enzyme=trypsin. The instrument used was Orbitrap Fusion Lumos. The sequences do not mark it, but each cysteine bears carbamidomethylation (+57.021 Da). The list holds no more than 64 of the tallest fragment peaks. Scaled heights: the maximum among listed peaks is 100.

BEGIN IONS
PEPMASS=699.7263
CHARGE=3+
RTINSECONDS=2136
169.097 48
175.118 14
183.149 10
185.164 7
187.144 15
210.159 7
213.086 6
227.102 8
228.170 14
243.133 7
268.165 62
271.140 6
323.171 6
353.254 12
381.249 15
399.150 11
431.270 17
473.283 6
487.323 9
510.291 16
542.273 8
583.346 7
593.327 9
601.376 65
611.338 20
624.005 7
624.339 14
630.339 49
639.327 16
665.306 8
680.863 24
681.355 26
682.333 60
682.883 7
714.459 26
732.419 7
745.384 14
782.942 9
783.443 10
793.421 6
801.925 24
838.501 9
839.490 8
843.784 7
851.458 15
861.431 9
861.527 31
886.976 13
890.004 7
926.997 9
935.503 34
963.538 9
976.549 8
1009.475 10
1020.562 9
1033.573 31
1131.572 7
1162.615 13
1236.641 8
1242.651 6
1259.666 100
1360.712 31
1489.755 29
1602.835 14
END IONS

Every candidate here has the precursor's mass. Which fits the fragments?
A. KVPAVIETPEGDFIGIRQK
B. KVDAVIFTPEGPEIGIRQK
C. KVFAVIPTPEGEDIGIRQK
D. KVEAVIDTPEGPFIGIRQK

Candidate A.

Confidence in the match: near certain, 99%
Peak annotations:
ion	m/z
PA internal	169.097
b2-H2O+	210.159
PE internal	227.102
b2+	228.170
IE internal	243.133
VPA internal	268.165
PAVI internal	381.249
PEGD internal	399.150
y3+	431.270
PAVIE internal	510.291
y5+	601.376
PAVIET internal	611.338
y17+++	624.005
y17+++ isotope	624.339
y11++	630.339
y12++	680.863
y6+	714.459
y13++	745.384
y14++	801.925
b8+	838.501
y15++	851.458
y7+	861.527
y16++	886.976
y17-NH3++	926.997
y17++	935.503
y8+	976.549
y9+	1033.573
y10+	1162.615
b12+	1236.641
y11-NH3+	1242.651
y11+	1259.666
y12+	1360.712
y13+	1489.755
y14+	1602.835